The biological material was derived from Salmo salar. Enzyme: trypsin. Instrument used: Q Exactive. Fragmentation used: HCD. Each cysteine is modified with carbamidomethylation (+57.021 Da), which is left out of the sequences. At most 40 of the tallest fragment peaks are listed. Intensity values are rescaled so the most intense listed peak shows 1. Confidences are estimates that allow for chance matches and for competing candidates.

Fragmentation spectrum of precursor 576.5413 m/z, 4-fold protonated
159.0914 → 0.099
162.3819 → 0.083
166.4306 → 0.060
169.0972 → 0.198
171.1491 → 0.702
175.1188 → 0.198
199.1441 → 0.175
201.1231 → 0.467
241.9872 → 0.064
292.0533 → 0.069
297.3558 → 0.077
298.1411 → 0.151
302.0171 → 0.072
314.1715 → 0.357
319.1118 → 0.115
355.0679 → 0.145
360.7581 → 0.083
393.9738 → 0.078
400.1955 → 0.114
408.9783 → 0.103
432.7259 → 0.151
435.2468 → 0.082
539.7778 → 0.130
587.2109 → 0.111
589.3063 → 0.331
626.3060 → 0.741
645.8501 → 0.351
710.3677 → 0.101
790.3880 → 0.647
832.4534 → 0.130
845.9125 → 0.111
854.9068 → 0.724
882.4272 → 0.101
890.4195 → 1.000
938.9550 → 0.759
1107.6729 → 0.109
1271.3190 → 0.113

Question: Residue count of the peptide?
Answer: A total of 20 residues.

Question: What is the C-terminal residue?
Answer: Arginine, i.e. R.

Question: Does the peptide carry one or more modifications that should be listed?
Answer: No reportable modification.

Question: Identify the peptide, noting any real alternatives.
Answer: VVDLPAECELVVDRKACSSR - very high

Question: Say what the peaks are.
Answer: PA internal at 169.10, a2+ at 171.15, y1+ at 175.12, b2+ at 199.14, PAE internal at 298.14, b3+ at 314.17, y7++ at 432.73, y9++ at 539.78, PAECE internal at 587.21, y10++ at 589.31, y16+++ at 626.31, y11++ at 645.85, y12++ at 710.37, y13++ at 790.39, y14-H2O++ at 845.91, y14++ at 854.91, y15++ at 890.42, y16++ at 938.96

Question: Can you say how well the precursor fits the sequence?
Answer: The calculated m/z is 576.5425, so the error is -2.1 ppm.

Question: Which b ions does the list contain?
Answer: b2 and b3.